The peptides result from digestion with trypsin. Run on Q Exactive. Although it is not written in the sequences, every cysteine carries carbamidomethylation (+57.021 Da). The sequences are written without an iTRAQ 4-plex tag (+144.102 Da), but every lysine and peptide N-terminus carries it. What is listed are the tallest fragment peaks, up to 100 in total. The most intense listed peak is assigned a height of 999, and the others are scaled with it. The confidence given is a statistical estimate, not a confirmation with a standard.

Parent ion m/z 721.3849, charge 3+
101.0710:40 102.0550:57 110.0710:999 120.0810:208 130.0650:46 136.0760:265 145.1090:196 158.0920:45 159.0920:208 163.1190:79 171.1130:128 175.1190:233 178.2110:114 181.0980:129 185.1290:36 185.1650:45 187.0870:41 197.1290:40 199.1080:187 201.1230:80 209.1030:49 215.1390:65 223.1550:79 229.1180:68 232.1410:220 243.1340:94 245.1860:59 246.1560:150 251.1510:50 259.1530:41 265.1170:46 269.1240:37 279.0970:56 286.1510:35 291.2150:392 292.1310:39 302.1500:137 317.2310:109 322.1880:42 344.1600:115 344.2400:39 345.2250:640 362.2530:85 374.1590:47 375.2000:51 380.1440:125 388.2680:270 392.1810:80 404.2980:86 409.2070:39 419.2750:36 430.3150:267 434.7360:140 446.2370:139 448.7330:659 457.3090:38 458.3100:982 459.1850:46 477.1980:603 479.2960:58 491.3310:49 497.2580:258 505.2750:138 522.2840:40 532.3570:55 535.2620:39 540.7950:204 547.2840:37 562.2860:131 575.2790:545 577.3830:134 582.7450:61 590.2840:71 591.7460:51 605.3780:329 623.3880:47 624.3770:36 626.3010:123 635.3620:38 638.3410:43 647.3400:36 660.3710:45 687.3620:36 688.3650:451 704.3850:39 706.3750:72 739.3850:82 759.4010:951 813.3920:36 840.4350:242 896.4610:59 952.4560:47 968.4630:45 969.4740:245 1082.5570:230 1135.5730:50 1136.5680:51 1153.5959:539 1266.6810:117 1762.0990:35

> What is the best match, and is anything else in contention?
  TEAEIAHIALETLEGHQR (confidence 0.99)

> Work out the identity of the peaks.
imm Q = 101.0710 | imm E = 102.0550 | imm H = 110.0710 | tag ion = 145.1090 | y1-NH3 = 158.0920 | y1 = 175.1190 | internal-IA = 185.1290 | internal-TL-H2O = 197.1290 | internal-AH = 209.1030 | internal-TL = 215.1390 | internal-HI-CO = 223.1550 | internal-EI = 243.1340 | b1 = 246.1560 | internal-HI = 251.1510 | y2-NH3 = 286.1510 | internal-IAH = 322.1880 | b2 = 375.2000 | b3 = 446.2370 | b7++ = 448.7330 | y4 = 497.2580 | b8++ = 505.2750 | b9++ = 540.7950 | a4 = 547.2840 | b4 = 575.2790 | y5 = 626.3010 | a5 = 660.3710 | b5 = 688.3650 | y6 = 739.3850 | b6 = 759.4010 | y7 = 840.4350 | b7 = 896.4610 | y8-NH3 = 952.4560 | y8 = 969.4740 | y9 = 1082.5570 | y10-NH3 = 1136.5680 | y10 = 1153.5959 | y11 = 1266.6810

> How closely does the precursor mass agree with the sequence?
The error is +3.7 ppm relative to the theoretical m/z of 721.3823.

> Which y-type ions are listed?
y1, y4, y5, y6, y7, y8, y9, y10 and y11.

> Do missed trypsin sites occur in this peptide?
No, none.